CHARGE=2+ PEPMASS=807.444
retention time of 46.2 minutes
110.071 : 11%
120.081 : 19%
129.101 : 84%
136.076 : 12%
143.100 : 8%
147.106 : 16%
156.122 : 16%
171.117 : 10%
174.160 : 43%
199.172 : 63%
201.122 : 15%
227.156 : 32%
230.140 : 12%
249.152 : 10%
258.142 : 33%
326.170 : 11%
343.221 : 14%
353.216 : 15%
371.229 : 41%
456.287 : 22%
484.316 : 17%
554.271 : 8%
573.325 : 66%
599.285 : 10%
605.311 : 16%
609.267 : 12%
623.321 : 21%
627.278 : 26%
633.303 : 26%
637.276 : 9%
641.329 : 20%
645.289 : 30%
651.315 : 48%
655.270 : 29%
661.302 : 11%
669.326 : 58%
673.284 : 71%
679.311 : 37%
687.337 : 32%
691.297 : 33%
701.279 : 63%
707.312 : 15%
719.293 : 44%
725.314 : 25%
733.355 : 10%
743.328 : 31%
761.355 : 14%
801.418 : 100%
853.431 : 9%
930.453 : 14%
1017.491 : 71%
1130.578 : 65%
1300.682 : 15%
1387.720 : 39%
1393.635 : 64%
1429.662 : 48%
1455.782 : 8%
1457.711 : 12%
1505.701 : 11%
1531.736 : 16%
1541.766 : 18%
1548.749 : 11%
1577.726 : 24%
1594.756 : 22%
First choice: LISGIISEPMPEVTK, 99%
Formula: C72H124N16O23S; Monoisotopic mass: 1612.8746 Da; Intensity explained: 31%; Neutral mass: 1612.873 Da; Order not fixed by the main ion series: P9-M10, P11-K15
What each peak is: 129.101 (y1-H2O), 326.170 (int PEV), 353.216 (b4-H2O), 371.229 (b4), 484.316 (b5), 573.325 (y5), 687.337 (y6-NH3), 801.418 (y7), 930.453 (y8), 1017.491 (y9), 1130.578 (y10), 1300.682 (y12), 1387.720 (y13)

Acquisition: The digesting enzyme was trypsin.